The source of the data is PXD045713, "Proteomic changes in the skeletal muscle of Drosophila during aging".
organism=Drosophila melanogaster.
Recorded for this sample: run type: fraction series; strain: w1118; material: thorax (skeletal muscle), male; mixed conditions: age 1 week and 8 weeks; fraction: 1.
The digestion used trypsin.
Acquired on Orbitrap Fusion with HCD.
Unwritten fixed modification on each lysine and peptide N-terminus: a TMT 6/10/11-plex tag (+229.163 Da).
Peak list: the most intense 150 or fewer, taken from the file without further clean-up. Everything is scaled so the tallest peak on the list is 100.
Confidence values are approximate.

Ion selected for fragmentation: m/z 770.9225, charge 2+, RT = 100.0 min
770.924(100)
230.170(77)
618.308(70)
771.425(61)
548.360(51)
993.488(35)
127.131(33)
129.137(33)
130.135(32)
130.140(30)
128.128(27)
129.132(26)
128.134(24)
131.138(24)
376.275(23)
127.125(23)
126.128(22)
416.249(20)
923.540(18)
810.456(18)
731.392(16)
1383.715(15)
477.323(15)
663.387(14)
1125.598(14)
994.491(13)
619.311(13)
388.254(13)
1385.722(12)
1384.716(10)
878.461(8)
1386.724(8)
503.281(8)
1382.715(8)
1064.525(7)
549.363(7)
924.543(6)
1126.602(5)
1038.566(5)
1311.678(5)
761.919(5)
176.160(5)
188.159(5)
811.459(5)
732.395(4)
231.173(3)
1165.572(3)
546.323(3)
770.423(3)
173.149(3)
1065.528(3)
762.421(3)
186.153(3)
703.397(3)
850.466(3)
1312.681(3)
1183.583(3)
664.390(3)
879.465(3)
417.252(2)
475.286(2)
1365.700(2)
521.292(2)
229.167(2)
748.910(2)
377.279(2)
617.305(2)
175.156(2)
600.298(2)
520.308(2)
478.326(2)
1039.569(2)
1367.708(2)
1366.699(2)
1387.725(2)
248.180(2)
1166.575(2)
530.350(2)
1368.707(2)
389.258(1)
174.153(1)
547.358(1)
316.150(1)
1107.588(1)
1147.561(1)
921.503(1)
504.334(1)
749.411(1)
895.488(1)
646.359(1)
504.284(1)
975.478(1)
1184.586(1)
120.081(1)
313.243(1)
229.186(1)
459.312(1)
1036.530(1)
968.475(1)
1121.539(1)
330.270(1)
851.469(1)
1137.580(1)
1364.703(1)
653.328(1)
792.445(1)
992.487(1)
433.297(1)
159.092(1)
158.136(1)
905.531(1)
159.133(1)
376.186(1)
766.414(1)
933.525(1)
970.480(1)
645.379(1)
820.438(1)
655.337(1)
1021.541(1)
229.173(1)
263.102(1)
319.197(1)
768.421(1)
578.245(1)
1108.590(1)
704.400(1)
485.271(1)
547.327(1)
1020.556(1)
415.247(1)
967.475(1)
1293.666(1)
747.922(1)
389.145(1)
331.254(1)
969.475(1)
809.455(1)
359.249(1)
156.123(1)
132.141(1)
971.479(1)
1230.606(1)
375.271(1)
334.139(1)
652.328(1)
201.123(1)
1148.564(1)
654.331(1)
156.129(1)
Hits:
1. WSDIFDATK - 0.99
Mass error: -2.2 ppm
Bond coverage: 8 of 8
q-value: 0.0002
Order not fixed by the main ion series: none
Peak assignments: 120.08 imm(F) | 126.13 reporter ion | 127.13 reporter ion | 127.13 reporter ion | 128.13 reporter ion | 128.13 reporter ion | 129.13 reporter ion | 129.14 reporter ion | 130.14 reporter ion | 130.14 reporter ion | 131.14 reporter ion | 132.14 reporter ion iso1 | 159.09 imm(W) | 230.17 whole tag | 231.17 whole tag iso1 | 263.10 int. FD | 316.15 int. SDI | 334.14 int. FDA | 359.25 y1-NH3 | 376.19 int. DIF | 376.28 y1 | 377.28 y1 iso1 | 388.25 a1 | 389.26 a1 iso1 | 416.25 b1 | 417.25 b1 iso1 | 459.31 y2-H2O | 475.29 a2 | 477.32 y2 | 478.33 y2 iso1 | 485.27 b2-H2O | 503.28 b2 | 504.28 b2 iso1 | 530.35 y3-H2O | 548.36 y3 | 549.36 y3 iso1 | 600.30 b3-H2O | 618.31 b3 | 619.31 b3 iso1 | 645.38 y4-H2O | 646.36 y4-NH3 | 663.39 y4 | 664.39 y4 iso1 | 703.40 a4 | 704.40 a4 iso1 | 731.39 b4 | 732.40 b4 iso1 | 761.92 p-H2O 2+ | 762.42 p-H2O 2+ iso1 | 770.92 p 2+ | 771.43 p 2+ iso1 | 792.45 y5-H2O | 810.46 y5 | 811.46 y5 iso1 | 850.47 a5 | 851.47 a5 iso1 | 878.46 b5 | 879.47 b5 iso1 | 905.53 y6-H2O | 923.54 y6 | 924.54 y6 iso1 | 975.48 b6-H2O | 993.49 b6 | 994.49 b6 iso1 | 1020.56 y7-H2O | 1021.54 y7-NH3 | 1036.53 a7 | 1038.57 y7 | 1039.57 y7 iso1 | 1064.53 b7 | 1065.53 b7 iso1 | 1107.59 y8-H2O | 1108.59 y8-H2O iso1 | 1125.60 y8 | 1126.60 y8 iso1 | 1137.58 a8 | 1147.56 b8-H2O | 1148.56 b8-H2O iso1 | 1165.57 b8 | 1166.58 b8 iso1